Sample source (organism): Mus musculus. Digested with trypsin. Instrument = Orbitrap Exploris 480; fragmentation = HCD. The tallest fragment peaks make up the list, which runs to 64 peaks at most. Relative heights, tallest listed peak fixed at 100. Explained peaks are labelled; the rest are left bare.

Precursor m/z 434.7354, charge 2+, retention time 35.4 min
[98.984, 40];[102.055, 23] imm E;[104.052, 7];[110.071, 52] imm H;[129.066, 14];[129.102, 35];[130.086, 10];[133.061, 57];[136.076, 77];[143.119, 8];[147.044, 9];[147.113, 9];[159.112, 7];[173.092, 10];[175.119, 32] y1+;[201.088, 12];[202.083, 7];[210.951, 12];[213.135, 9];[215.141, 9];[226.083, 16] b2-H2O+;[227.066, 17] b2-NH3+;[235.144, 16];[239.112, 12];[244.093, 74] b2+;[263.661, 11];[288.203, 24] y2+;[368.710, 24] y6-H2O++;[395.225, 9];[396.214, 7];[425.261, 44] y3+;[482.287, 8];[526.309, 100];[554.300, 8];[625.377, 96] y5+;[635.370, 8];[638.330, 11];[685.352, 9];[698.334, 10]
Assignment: NEISHLR, probability 0.95
Mass error: -0.0 ppm
Explained intensity: 43%
Backbone bonds with an ion: 4 of 6
Protein's organism: Mus musculus